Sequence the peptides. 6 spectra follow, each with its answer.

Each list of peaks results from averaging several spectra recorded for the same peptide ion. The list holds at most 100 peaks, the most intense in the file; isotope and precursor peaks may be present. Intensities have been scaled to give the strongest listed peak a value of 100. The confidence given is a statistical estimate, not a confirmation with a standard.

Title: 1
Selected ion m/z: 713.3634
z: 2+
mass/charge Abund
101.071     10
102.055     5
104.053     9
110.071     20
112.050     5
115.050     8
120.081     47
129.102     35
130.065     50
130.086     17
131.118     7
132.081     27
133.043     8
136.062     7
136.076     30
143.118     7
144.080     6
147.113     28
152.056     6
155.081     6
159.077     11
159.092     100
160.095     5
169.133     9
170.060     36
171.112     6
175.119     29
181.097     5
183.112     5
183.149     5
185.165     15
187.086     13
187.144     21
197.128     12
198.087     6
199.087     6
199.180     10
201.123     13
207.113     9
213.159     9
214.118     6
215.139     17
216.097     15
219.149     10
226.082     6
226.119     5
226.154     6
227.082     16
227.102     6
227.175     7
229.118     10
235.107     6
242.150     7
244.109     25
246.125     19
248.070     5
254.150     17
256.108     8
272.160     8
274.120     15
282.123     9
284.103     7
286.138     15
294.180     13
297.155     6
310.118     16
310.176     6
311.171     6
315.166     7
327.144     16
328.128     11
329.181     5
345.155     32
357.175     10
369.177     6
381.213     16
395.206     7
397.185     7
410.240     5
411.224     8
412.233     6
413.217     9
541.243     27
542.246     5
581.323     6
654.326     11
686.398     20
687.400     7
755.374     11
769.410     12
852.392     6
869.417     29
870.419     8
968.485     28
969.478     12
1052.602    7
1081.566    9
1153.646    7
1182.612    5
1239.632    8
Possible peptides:
#1 WGTLVNTLC[Carbamidomethyl]SFK (prob. 0.99)
Mods: carbamidomethylation on C9 | Calculated mass: 1424.7122 Da | Taxon: Escherichia coli
Peak assignments:
147.113 → y(1) +K
294.180 → y(2) +F
381.213 → y(3) +S
541.243 → y(4) +C[Carbamidomethyl]
654.326 → y(5) +L
755.374 → y(6) +T
869.417 → y(7) +N
968.485 → y(8) +V
1081.566 → y(9) +L
1182.612 → y(10) +T
1239.632 → y(11) +G
244.109 → b(2) +WG
345.155 → b(3) +T
129.102 → y(1)-H2O
130.086 → y(1)-NH3
852.392 → y(7)-NH3
327.144 → b(3)-H2O
254.150 → internal-GTL-H2O
272.160 → internal-GTL
297.155 → internal-VNT-H2O
311.171 → internal-NTL-H2O
315.166 → internal-VNT
329.181 → internal-NTL
120.081 → imm F
133.043 → imm C(cam)
159.092 → imm W
160.095 → imm W iso1
542.246 → y(4) iso1
870.419 → y(7) iso1
969.478 → y(8) iso1

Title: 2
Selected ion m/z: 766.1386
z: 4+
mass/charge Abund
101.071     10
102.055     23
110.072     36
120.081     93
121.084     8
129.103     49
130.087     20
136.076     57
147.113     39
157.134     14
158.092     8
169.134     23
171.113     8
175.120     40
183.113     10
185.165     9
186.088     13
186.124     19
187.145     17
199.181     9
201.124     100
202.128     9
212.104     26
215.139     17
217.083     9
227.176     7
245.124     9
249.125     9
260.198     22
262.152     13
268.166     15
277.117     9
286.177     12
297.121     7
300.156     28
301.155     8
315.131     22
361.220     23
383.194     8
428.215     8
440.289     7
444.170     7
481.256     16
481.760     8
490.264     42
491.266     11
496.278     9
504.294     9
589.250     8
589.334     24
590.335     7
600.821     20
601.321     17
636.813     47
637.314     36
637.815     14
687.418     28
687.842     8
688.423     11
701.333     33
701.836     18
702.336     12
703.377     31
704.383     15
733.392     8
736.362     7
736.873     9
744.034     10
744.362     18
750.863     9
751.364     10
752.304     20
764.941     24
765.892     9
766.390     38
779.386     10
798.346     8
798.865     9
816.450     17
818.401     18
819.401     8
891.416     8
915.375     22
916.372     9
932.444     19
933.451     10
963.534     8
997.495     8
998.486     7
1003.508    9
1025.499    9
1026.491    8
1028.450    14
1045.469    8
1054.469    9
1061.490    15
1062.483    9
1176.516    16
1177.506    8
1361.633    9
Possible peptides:
#1 DIALT[Acetyl]IPNLPADEVPVGKDENDNVEVSR (prob. 0.90)
Mods: acetylation on T5 | Calculated mass: 3060.5251 Da | Taxon: Escherichia coli
Peak assignments:
175.120 → y(1) +R
262.152 → y(2) +S
361.220 → y(3) +V
490.264 → y(4) +E
589.334 → y(5) +V
703.377 → y(6) +N
818.401 → y(7) +D
932.444 → y(8) +N
1061.490 → y(9) +E
1176.516 → y(10) +D
1361.633 → y(12) +GK
779.386 → y(14)^2 +PV
300.156 → b(3) +DIA
158.092 → y(1)-NH3
245.124 → y(2)-NH3
201.124 → a(2)
301.155 → internal-GKD
102.055 → imm E
202.128 → a(2) iso1
491.266 → y(4) iso1
590.335 → y(5) iso1
704.383 → y(6) iso1
819.401 → y(7) iso1
933.451 → y(8) iso1
1062.483 → y(9) iso1
1177.506 → y(10) iso1

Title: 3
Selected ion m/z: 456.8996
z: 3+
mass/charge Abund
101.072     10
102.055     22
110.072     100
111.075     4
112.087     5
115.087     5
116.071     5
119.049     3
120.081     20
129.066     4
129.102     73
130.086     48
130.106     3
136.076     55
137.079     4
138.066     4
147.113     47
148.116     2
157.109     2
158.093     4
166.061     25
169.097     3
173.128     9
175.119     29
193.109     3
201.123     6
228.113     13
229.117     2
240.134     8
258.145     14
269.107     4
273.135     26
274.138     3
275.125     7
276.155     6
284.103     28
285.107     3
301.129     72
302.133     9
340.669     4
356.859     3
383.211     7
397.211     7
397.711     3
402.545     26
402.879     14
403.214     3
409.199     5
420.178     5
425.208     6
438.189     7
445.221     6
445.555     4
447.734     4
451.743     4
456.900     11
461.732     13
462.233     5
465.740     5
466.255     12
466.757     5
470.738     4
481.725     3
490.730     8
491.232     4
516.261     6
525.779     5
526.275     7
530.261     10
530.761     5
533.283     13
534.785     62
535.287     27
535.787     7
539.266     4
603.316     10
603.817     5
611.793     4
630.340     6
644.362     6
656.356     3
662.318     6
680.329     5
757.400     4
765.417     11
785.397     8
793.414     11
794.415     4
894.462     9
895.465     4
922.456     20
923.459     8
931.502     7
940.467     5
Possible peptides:
#1 YHHMRPASLEK (prob. 0.99)
Mods: none | Calculated mass: 1367.6768 Da | Taxon: Escherichia coli
Peak assignments:
147.113 → y(1) +K
276.155 → y(2) +E
644.362 → y(6)
931.502 → y(8) +MR
466.255 → y(8)^2
534.785 → y(9)^2 +H
356.859 → y(9)^3
603.316 → y(10)^2 +H
402.545 → y(10)^3
301.129 → b(2) +YH
438.189 → b(3) +H
490.730 → b(8)^2
611.793 → b(10)^2 +LE
129.102 → y(1)-H2O
130.086 → y(1)-NH3
258.145 → y(2)-H2O
525.779 → y(9)-H2O^2
526.275 → y(9)-NH3^2
420.178 → b(3)-H2O
481.725 → b(8)-H2O^2
273.135 → a(2)
456.900 → precursor^3
169.097 → internal-PA
173.128 → internal-SL-CO
201.123 → internal-SL
269.107 → internal-HM
275.125 → internal-HH
425.208 → internal-HMR
102.055 → imm E
110.072 → imm H
112.087 → imm R-NH3
136.076 → imm Y
111.075 → imm H iso1
130.106 → y(1)-H2O iso1
137.079 → imm Y iso1
148.116 → y(1) iso1
274.138 → a(2) iso1
302.133 → b(2) iso1
402.879 → y(10)^3 iso1
403.214 → y(10)^3 iso2
466.757 → y(8)^2 iso1
491.232 → b(8)^2 iso1
535.287 → y(9)^2 iso1
535.787 → y(9)^2 iso2
603.817 → y(10)^2 iso1

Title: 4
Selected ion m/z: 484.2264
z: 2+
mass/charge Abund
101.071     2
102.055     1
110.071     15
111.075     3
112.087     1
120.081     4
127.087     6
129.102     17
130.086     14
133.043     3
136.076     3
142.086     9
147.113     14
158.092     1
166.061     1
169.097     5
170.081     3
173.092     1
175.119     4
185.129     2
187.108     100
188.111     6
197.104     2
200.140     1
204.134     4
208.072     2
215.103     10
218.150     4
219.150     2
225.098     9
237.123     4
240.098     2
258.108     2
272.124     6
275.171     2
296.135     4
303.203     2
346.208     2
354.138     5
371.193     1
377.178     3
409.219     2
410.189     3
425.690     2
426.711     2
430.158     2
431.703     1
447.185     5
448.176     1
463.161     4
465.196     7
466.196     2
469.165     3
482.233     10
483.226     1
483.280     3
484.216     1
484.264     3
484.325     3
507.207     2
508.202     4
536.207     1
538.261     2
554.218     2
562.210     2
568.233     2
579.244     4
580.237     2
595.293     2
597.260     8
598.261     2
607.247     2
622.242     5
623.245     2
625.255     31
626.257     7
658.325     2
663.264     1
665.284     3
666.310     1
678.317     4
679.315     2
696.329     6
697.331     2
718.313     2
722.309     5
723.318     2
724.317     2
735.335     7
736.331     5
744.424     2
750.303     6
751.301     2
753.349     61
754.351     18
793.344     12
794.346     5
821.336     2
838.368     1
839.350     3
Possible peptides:
#1 DVGVDNAGAK, carrying a sodium ion in place of a proton (+21.982 Da) at an undetermined site (prob. 0.99)
Taxon: Escherichia coli
Peak assignments:
147.113 → y(1) +K
218.150 → y(2) +A
275.171 → y(3) +G
346.208 → y(4) +A
597.260 → y(6) +D[Cation:Na]N
696.329 → y(7) +V
753.349 → y(8) +G
377.178 → y(8)^2
426.711 → y(9)^2 +V
215.103 → b(2) +DV
272.124 → b(3) +G
371.193 → b(4) +V
508.202 → b(5) +D[Cation:Na]
622.242 → b(6) +N
750.303 → b(8) +AG
821.336 → b(9) +A
129.102 → y(1)-H2O
130.086 → y(1)-NH3
200.140 → y(2)-H2O
579.244 → y(6)-H2O
580.237 → y(6)-NH3
678.317 → y(7)-H2O
735.335 → y(8)-H2O
187.108 → a(2)
722.309 → a(8)
793.344 → a(9)
188.111 → a(2) iso1
598.261 → y(6) iso1
623.245 → b(6) iso1
679.315 → y(7)-H2O iso1
697.331 → y(7) iso1
723.318 → a(8) iso1
724.317 → a(8) iso2
736.331 → y(8)-H2O iso1
751.301 → b(8) iso1
754.351 → y(8) iso1
794.346 → a(9) iso1

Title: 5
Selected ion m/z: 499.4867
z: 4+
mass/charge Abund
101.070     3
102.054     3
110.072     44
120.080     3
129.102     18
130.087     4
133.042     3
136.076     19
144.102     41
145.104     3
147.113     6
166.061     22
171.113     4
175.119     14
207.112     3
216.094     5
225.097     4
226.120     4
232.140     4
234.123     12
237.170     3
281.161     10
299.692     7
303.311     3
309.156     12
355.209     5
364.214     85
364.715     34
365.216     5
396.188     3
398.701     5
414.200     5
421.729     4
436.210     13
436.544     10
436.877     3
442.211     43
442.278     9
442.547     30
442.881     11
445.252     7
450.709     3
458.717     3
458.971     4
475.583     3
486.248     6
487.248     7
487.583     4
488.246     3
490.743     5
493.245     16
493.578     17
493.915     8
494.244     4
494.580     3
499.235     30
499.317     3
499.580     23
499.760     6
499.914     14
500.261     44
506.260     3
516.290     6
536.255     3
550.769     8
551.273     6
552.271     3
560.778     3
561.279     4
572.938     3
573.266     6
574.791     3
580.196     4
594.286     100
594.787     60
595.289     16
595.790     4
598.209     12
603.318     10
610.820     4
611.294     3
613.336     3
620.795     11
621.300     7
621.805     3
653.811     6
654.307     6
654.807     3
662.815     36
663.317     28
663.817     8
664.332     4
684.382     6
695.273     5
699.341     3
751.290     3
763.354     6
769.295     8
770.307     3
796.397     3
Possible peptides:
#1 YPQAASHPGSVHC[Carbamidomethyl]SAGGVGR (prob. 0.99)
Mods: carbamidomethylation on C13 | Calculated mass: 1993.9177 Da
Peak assignments:
175.119 → y(1) +R
232.140 → y(2) +G
445.252 → y(5) +GGV
516.290 → y(6) +A
603.318 → y(7) +S
763.354 → y(8) +C[Carbamidomethyl]
450.709 → y(9)^2 +H
620.795 → y(13)^2
414.200 → y(13)^3
536.255 → y(17)^3
611.294 → y(19)^3 +PQ
458.717 → y(19)^4
442.211 → b(4)-H2O
216.094 → internal-SAG
101.070 → imm Q
110.072 → imm H
133.042 → imm C(cam)
136.076 → imm Y
458.971 → y(19)^4 iso1
621.300 → y(13)^2 iso1
621.805 → y(13)^2 iso2

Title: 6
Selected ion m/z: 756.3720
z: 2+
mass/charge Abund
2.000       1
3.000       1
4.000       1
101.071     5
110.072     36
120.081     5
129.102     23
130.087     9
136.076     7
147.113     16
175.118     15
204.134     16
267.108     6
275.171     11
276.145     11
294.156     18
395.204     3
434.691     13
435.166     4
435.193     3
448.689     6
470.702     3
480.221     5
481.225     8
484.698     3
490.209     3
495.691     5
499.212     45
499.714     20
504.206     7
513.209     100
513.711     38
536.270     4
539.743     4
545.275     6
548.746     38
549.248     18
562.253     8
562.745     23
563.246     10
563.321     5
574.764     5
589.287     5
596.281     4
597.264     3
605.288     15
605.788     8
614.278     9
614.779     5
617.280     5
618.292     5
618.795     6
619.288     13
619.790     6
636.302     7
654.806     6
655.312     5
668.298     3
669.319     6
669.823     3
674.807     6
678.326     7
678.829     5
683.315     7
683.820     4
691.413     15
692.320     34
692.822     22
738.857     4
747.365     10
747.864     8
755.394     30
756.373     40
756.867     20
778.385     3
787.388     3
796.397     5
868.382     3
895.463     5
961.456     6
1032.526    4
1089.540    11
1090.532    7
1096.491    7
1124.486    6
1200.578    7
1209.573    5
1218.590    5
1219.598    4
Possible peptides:
#1 GVHEGHVAAEVIAGK with a potassium ion in place of a proton (+37.956 Da); the site is not settled (prob. 0.99)
Taxon: Escherichia coli
Peak assignments:
147.113 → y(1) +K
204.134 → y(2) +G
275.171 → y(3) +A
796.397 → y(8)
895.463 → y(9) +V
1032.526 → y(10) +H
1089.540 → y(11) +G
545.275 → y(11)^2
1218.590 → y(12) +E
678.326 → y(13)^2 +H
294.156 → b(3) +GVH
480.221 → b(5) +EG
617.280 → b(6) +H
787.388 → b(8) +VA
513.209 → b(10)^2 +AE[Cation:K]
1124.486 → b(11) +V
562.745 → b(11)^2
619.288 → b(12)^2 +I
654.806 → b(13)^2 +A
683.315 → b(14)^2 +G
130.087 → y(1)-NH3
636.302 → y(6)-H2O
778.385 → y(8)-H2O
536.270 → y(11)-H2O^2
1200.578 → y(12)-H2O
669.319 → y(13)-H2O^2
276.145 → b(3)-H2O
504.206 → b(10)-H2O^2
129.102 → a(2)
589.287 → a(6)
1096.491 → a(11)
747.365 → precursor-H2O^2
756.373 → precursor^2
267.108 → internal-HE
110.072 → imm H
513.711 → b(10)^2 iso1
563.246 → b(11)^2 iso1
619.790 → b(12)^2 iso1
655.312 → b(13)^2 iso1
669.823 → y(13)-H2O^2 iso1
678.829 → y(13)^2 iso1
683.820 → b(14)^2 iso1
747.864 → precursor-H2O^2 iso1
756.867 → precursor^2 iso1
1090.532 → y(11) iso1
1219.598 → y(12) iso1

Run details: Origin (species): Escherichia coli. The fragments were produced by HCD.